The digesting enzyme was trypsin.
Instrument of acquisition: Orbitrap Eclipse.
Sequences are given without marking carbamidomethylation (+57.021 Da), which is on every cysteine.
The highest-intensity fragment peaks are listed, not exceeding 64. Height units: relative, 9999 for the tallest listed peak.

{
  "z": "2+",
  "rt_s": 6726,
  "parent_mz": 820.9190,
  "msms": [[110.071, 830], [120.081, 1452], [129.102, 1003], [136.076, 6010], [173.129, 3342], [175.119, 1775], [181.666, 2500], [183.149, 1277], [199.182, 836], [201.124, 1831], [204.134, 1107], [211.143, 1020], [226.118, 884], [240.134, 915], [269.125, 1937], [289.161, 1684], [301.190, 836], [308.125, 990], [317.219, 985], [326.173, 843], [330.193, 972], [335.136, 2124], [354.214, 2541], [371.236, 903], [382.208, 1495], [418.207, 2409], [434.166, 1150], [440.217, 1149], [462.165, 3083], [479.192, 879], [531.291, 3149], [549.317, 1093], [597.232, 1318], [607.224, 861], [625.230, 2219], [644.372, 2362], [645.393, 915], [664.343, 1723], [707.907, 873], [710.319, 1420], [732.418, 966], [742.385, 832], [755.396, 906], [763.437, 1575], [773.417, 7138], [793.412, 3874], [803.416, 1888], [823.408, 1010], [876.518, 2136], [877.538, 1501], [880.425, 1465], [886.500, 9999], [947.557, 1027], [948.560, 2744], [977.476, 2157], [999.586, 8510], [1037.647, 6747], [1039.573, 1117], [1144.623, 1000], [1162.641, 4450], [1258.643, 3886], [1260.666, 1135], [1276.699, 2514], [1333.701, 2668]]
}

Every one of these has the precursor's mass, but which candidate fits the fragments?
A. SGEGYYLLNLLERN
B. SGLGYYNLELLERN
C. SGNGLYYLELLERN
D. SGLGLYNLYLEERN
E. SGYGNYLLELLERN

The answer is SGYGNYLLELLERN, option E. Ion matches (b and y): 4 for A, 6 for B, 6 for C, 3 for D and 12 for E.

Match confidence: 99%
Assigned peaks:
mz,ion
289.161,y2
418.207,y3
531.291,y4
644.372,y5
773.417,y6
886.500,y7
999.586,y8
1162.641,y9
1276.699,y10
1333.701,y11
308.125,b3
479.192,b5
755.396,y6-H2O
1144.623,y9-H2O
462.165,b5-NH3
625.230,b6-NH3
335.136,internal-YGN
136.076,imm. Y